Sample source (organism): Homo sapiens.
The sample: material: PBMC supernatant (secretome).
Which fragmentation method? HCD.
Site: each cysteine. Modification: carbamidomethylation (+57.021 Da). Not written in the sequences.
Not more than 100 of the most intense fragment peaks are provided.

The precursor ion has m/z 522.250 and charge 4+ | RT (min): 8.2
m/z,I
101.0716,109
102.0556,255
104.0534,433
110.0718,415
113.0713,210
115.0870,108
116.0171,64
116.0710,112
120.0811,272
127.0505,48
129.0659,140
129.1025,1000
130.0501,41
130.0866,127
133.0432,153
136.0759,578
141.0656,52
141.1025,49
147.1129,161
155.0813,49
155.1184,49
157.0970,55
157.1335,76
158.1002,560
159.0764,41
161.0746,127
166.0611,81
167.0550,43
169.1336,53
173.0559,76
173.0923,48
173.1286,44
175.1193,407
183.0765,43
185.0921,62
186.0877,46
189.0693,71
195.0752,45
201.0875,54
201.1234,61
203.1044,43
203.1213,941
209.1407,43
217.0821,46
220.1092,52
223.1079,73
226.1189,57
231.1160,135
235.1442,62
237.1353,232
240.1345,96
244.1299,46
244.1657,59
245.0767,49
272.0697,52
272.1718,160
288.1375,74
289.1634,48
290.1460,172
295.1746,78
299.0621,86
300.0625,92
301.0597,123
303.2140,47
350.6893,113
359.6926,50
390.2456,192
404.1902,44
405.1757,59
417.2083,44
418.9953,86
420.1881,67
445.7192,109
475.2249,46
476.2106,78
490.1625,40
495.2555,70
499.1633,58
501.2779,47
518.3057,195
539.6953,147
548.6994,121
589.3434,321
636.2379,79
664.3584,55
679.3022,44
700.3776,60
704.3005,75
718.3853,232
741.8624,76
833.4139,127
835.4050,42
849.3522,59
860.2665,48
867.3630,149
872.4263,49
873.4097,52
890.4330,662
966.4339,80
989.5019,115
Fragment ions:
101.0716,Q immonium
102.0556,E immonium
104.0534,M immonium
129.1025,int(VG-CO)
136.0759,Y immonium
157.0970,int(VG)
161.0746,int(GM-CO)
173.0559,int(GD)
173.0923,int(EA-CO)
175.1193,y1
183.0765,int(EA-H2O)
186.0877,int(GQ)
189.0693,int(GM)
201.0875,int(EA)
203.1213,a2
217.0821,int(DE-CO)
231.1160,b2
240.1345,y6 3+
244.1299,int(KD)
245.0767,int(DE)
288.1375,b3
295.1746,y5 2+
303.2140,y2
350.6893,y6-H2O 2+
359.6926,y6 2+
390.2456,y3
417.2083,y7 2+
445.7192,y8 2+
495.2555,y9 2+
501.2779,y4-NH3
518.3057,y4
589.3434,y5
700.3776,y6-H2O
718.3853,y6
741.8624,y13 2+
833.4139,y7
872.4263,y8-H2O
873.4097,y8-NH3
890.4330,y8
989.5019,y9
ID: MVGMGQKDSYVGDEAQSKR [99%]
Calculated mass: 2084.9619 Da | Measured neutral mass: 2084.971 Da